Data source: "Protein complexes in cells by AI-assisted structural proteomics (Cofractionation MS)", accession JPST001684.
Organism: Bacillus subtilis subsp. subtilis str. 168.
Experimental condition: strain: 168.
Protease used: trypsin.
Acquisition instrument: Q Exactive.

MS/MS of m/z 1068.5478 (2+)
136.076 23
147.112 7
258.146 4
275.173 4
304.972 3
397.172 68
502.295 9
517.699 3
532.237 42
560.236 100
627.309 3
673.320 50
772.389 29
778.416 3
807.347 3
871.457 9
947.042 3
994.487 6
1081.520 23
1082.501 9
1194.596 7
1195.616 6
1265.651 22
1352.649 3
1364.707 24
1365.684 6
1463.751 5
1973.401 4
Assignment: [Gln->pyro-Glu]-QLGDYLVVAISTDEFNLQK
Confidence in the match: 0.99
Competing matches: none
Mods: cyclisation to pyroglutamate on the N-terminus
Chemical formula: C97H150N22O32
Monoisotopic mass: 2135.0787 Da
Share of listed intensity explained: 90%
Bonds covered: 12 of 18
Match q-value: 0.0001
Protein: Glycerol-3-phosphate cytidylyltransferase (tagD, P27623)
Protein positions: 26-44
Observed mass: 2135.081 Da
Explained peaks: 147.112 -> y1+ | 275.173 -> y2+ | 502.295 -> y4+ | 778.416 -> y6+ | 994.487 -> y8+ | 1081.520 -> y9+ | 1194.596 -> y10+ | 1265.651 -> y11+ | 1364.707 -> y12+ | 397.172 -> b4+ | 560.236 -> b5+ | 673.320 -> b6+ | 772.389 -> b7+ | 871.457 -> b8+ | 258.146 -> y2-NH3+ | 532.237 -> a5+ | 136.076 -> immonium Y